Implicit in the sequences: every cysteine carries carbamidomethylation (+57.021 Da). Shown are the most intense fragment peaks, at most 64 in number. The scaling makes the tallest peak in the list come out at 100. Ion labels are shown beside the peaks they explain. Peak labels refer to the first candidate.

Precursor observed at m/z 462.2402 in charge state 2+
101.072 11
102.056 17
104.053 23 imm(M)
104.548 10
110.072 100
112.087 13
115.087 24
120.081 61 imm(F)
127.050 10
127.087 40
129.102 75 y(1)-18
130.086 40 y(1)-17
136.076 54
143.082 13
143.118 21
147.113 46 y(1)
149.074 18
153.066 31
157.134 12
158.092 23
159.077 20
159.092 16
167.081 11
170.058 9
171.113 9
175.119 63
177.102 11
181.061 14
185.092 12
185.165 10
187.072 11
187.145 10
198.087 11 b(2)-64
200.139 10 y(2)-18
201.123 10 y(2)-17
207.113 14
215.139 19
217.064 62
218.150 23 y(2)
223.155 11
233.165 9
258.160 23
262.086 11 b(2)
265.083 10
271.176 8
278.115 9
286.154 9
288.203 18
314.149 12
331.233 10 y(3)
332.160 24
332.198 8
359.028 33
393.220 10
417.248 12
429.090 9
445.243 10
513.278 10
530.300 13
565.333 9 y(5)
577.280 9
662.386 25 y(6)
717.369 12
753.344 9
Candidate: M(ox)NPSFLAK
Chance of being right: 0.90
Explained intensity: 27%
Backbone bonds with an ion: 5 of 7
Protein match: Type I secretion outer membrane protein, TolC family (L490_0946, A0ABR4RHT0)
Position in protein: 248-255
Organism: Bordetella bronchiseptica
Observed mass: 922.466 Da
Order not fixed by the main ion series: M1-N2, S4-F5

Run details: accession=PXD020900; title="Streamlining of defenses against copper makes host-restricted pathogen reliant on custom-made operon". This one is from Bordetella bronchiseptica. The sample: material: cells; medium: Stainer-Scholte medium. Enzymatic digestion was performed using trypsin. The spectra were recorded on Q Exactive.